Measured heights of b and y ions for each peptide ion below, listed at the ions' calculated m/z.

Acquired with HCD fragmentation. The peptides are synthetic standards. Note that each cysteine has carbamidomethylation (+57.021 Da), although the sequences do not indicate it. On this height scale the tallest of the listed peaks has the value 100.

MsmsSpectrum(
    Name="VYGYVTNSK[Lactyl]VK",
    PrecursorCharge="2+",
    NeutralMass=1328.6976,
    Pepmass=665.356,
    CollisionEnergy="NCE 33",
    data=[(147.11, 5, "y1"), (246.18, 5, "y2"), (263.14, 37, "b2"), (320.16, 42, "b3"), (446.30, 10, "y3"), (483.22, 7, "b4"), (533.33, 14, "y4"), (647.37, 19, "y5"), (748.42, 72, "y6"), (847.49, 61, "y7"), (1010.55, 18, "y8"), (1067.57, 100, "y9"), (1230.64, 13, "y10")]
)

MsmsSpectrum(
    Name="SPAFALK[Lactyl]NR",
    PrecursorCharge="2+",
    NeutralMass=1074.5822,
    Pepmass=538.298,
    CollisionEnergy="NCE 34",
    data=[(175.12, 25, "y1"), (185.09, 42, "b2"), (256.13, 50, "b3"), (289.16, 7, "y2"), (301.68, 2, "y4++"), (403.20, 8, "b4"), (410.74, 3, "y6++"), (474.23, 6, "b5"), (489.28, 24, "y3"), (494.78, 10, "y8++"), (602.36, 46, "y4"), (673.40, 97, "y5"), (820.47, 100, "y6"), (891.50, 77, "y7"), (901.48, 5, "b8"), (988.56, 2, "y8")]
)

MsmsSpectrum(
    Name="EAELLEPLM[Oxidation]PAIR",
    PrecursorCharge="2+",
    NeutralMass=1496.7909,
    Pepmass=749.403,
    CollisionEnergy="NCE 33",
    data=[(175.12, 12, "y1"), (201.09, 25, "b2"), (288.20, 5, "y2"), (330.13, 60, "b3"), (359.24, 1, "y3"), (407.24, 8, "y7++"), (443.21, 21, "b4"), (456.29, 28, "y4"), (471.76, 1, "y8++"), (528.30, 5, "y9++"), (556.30, 6, "b5"), (603.33, 5, "y5"), (685.34, 2, "b6"), (716.41, 3, "y6"), (813.47, 100, "y7"), (895.48, 1, "b8"), (942.51, 54, "y8"), (1042.51, 2, "b9"), (1055.59, 32, "y9"), (1168.68, 8, "y10"), (1297.72, 1, "y11")]
)

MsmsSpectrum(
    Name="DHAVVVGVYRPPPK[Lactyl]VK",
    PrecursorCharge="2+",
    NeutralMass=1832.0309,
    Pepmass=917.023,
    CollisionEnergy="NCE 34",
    data=[(147.11, 3, "y1"), (246.18, 2, "y2"), (253.09, 66, "b2"), (324.13, 100, "b3"), (423.20, 63, "b4"), (446.30, 1, "y3"), (522.27, 36, "b5"), (543.35, 4, "y4"), (621.34, 12, "b6"), (640.40, 8, "y5"), (678.36, 6, "b7"), (705.93, 1, "y12++"), (737.46, 23, "y6"), (755.46, 1, "y13++"), (777.43, 5, "b8"), (790.98, 2, "y14++"), (794.44, 1, "b14++"), (859.51, 3, "y15++"), (893.56, 6, "y7"), (1056.62, 13, "y8"), (1096.59, 12, "b10"), (1155.69, 9, "y9"), (1212.71, 56, "y10"), (1311.78, 55, "y11"), (1410.85, 49, "y12"), (1509.92, 23, "y13"), (1580.95, 17, "y14"), (1587.86, 1, "b14"), (1686.93, 1, "b15")]
)

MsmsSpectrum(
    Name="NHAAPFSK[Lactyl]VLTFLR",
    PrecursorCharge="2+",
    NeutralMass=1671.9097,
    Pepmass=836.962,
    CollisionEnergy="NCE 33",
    data=[(175.12, 6, "y1"), (252.11, 62, "b2"), (288.20, 1, "y2"), (323.15, 54, "b3"), (394.18, 27, "b4"), (435.27, 2, "y3"), (491.24, 1, "b5"), (536.32, 3, "y4"), (640.37, 4, "y10++"), (649.40, 3, "y5"), (675.89, 1, "y11++"), (748.47, 3, "y6"), (779.94, 3, "y13++"), (948.59, 2, "y7"), (1024.52, 1, "b9"), (1035.62, 7, "y8"), (1182.69, 5, "y9"), (1279.74, 100, "y10"), (1350.78, 41, "y11"), (1421.82, 39, "y12")]
)

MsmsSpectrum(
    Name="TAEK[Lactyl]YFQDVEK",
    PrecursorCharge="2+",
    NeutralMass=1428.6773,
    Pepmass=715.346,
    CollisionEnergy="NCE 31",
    data=[(147.11, 78, "y1"), (173.09, 100, "b2"), (302.13, 21, "b3"), (333.16, 3, "b5++"), (375.22, 26, "y3"), (383.19, 15, "y6++"), (490.25, 43, "y4"), (502.25, 20, "b4"), (618.31, 21, "y5"), (642.29, 2, "b10++"), (765.38, 59, "y6"), (812.38, 7, "b6"), (928.44, 78, "y7"), (1128.56, 23, "y8"), (1154.54, 2, "b9"), (1257.60, 11, "y9"), (1328.64, 4, "y10")]
)

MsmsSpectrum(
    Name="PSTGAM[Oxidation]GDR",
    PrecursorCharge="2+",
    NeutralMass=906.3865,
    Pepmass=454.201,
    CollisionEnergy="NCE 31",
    data=[(175.12, 35, "y1"), (185.09, 84, "b2"), (283.12, 4, "y5++"), (286.14, 1, "b3"), (290.15, 1, "y2"), (311.63, 3, "y6++"), (343.16, 5, "b4"), (347.17, 15, "y3"), (362.16, 7, "y7++"), (405.67, 5, "y8++"), (414.20, 5, "b5"), (494.20, 26, "y4"), (561.23, 4, "b6"), (565.24, 5, "y5"), (622.26, 41, "y6"), (723.31, 98, "y7"), (733.28, 13, "b8"), (810.34, 100, "y8")]
)

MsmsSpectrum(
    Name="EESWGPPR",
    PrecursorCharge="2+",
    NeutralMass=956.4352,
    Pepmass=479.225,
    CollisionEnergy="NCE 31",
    data=[(175.12, 13, "y1"), (259.09, 11, "b2"), (272.17, 9, "y2"), (306.67, 2, "y5++"), (346.12, 3, "b3"), (350.18, 2, "y6++"), (369.22, 38, "y3"), (426.25, 100, "y4"), (589.23, 1, "b5"), (612.33, 18, "y5"), (699.36, 36, "y6"), (828.40, 2, "y7")]
)

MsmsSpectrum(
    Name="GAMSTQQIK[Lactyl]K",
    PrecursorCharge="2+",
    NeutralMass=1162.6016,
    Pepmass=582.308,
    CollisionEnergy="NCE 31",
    data=[(129.07, 23, "b2"), (147.11, 58, "y1"), (260.11, 19, "b3"), (347.14, 10, "b4"), (347.23, 68, "y2"), (358.72, 2, "y5++"), (409.24, 5, "y6++"), (448.19, 4, "b5"), (452.76, 5, "y7++"), (460.31, 32, "y3"), (518.28, 6, "y8++"), (576.24, 3, "b6"), (588.37, 22, "y4"), (704.30, 2, "b7"), (716.43, 26, "y5"), (817.39, 1, "b8"), (817.48, 52, "y6"), (904.51, 100, "y7"), (1035.55, 17, "y8")]
)